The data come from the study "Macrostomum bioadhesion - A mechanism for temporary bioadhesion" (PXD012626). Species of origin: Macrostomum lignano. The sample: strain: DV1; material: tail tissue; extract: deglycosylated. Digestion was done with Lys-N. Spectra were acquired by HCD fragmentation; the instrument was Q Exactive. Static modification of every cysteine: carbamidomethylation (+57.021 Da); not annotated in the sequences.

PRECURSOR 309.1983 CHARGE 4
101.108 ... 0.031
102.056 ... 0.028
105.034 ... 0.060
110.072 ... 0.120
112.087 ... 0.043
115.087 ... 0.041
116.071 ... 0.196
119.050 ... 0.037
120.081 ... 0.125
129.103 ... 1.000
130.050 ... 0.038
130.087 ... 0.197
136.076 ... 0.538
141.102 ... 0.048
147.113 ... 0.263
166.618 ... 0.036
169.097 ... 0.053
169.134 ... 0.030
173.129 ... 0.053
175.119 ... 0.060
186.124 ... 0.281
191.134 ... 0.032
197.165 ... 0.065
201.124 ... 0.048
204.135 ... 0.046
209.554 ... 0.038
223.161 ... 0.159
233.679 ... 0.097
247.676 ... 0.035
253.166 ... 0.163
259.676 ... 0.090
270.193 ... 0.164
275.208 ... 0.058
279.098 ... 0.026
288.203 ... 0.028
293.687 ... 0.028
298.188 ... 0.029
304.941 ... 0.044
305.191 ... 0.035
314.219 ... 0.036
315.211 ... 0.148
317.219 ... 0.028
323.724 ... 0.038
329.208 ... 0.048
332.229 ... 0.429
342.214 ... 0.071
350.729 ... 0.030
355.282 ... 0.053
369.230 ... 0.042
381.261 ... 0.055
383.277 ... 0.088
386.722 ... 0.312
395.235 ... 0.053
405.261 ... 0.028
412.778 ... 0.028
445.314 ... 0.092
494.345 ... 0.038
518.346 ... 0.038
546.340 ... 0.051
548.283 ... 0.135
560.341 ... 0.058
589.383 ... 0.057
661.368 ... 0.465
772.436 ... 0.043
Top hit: KIRIYDLGKK
Match probability: 0.99
Modifications: none
Elemental formula: C57H100N16O14
Monoisotopic mass: 1232.7605 Da
Precursor error: +2.9 ppm
Share of listed intensity explained: 57%
Cleavages seen: 6 of 9
Residues whose order the peaks leave open: I2-Y5
Matched peaks:
101.108: a1
112.087: imm. R-NH3
129.103: y1-H2O
130.087: y1-NH3
136.076: imm. Y
147.113: y1
166.618: y3++
191.134: b3-NH3++
223.161: y4++
247.676: b4-NH3++
275.208: y2
304.941: precursor-NH3++++
305.191: precursor-NH3++++ iso1
314.219: y3-H2O
329.208: b5-NH3++
332.229: y3
369.230: y9+++
381.261: b3-NH3
383.277: IRI internal
386.722: b6-NH3++
395.235: b6++
445.314: y4
494.345: b4-NH3
546.340: IRIY internal
548.283: RIYD internal
560.341: y5
772.436: b6-NH3